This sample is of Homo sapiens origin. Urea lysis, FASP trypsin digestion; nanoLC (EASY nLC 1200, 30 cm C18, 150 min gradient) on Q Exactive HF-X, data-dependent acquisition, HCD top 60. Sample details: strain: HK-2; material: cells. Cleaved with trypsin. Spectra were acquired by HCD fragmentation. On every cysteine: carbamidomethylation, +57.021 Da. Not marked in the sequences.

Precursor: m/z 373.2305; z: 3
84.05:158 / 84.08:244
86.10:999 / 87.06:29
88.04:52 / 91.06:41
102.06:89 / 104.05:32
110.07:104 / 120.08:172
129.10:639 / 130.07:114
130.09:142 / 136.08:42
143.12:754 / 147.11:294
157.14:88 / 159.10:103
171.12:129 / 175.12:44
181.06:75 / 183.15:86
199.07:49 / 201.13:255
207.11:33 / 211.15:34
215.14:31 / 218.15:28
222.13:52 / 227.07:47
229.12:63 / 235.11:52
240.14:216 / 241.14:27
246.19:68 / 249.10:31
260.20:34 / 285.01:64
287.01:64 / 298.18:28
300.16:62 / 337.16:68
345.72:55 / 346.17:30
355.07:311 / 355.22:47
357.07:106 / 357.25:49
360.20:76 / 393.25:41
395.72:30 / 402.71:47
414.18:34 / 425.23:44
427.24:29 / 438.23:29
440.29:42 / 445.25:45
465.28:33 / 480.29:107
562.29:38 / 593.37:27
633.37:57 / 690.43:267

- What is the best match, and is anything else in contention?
  1. GLEKPISFVK (confidence 99%)

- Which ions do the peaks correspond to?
  84.05 Imm-E-H2O, 84.08 Imm-K-NH3, 86.10 Imm-L/I, 102.06 Imm-E, 120.08 Imm-F, 129.10 y1-H2O, 130.09 y1-NH3, 143.12 a2, 147.11 y1, 171.12 b2, 183.15 internal PI-CO, 201.13 internal IS, 207.11 internal SF-CO, 211.15 internal PI, 235.11 internal SF, 246.19 y2, 298.18 internal PIS, 300.16 b3, 345.72 y6(2+), 393.25 y3, 445.25 internal PISF, 465.28 y8-H2O(2+), 480.29 y4, 593.37 y5, 690.43 y6

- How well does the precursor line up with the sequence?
  Since the calculated m/z is 373.2254, the error works out to +13.7 ppm.

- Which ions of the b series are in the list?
  b2 and b3.

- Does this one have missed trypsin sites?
  Missed sites: 0.

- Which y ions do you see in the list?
  y1, y2, y3, y4, y5 and y6.